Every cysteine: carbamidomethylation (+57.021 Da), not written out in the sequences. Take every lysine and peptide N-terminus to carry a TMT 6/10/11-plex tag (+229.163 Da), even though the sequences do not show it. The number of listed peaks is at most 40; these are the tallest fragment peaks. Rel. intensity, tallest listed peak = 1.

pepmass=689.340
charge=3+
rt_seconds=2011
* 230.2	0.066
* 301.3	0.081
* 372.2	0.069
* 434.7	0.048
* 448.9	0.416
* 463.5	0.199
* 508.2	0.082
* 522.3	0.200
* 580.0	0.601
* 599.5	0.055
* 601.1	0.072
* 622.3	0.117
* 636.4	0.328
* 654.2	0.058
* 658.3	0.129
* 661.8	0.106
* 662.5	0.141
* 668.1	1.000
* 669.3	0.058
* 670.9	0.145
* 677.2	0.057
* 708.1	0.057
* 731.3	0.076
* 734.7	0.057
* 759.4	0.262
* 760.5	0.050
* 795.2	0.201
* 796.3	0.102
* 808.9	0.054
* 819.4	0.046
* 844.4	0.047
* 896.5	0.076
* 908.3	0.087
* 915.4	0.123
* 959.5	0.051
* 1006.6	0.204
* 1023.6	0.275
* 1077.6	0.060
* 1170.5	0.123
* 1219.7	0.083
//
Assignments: 301.3 = a1, 448.9 = b6²⁺, 522.3 = b7²⁺, 580.0 = b8²⁺ or y4, 636.4 = b9²⁺, 654.2 = y10²⁺, 670.9 = b10-H2O²⁺, 708.1 = y5, 759.4 = b5, 760.5 = b5+i, 795.2 = y6, 796.3 = y6+i, 808.9 = b12²⁺, 896.5 = b6, 908.3 = y7, 1023.6 = y8, 1170.5 = y9
Top hit: VVTTEHFDLSQEM(+15.99)ER
Posterior probability: 99%
Close rivals: -
Modified residues: oxidation on M13
Monoisotopic mass: 2064.9989 Da
Matched intensity: 51%
Bonds covered: 7 of 14
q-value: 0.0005
Protein match: Ankyrin repeat domain-containing protein 13A (Ankrd13a, Q80UP5)
Protein's organism: Mus musculus
Order taken from the database: V1-E5, Q11-E12, M13-R15

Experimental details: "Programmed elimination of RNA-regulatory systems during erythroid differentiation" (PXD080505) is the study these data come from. Organisms in this study: Homo sapiens and Mus musculus. Recorded for this sample: material: sorted blood reticulocytes; method: TMT multiplexed, SPS-MS3 with FAIMS; fraction: BPRP fraction 11. Cleavage enzyme: trypsin. Precursors were fragmented using CID. Expect fragment mass errors of up to 0.5 m/z.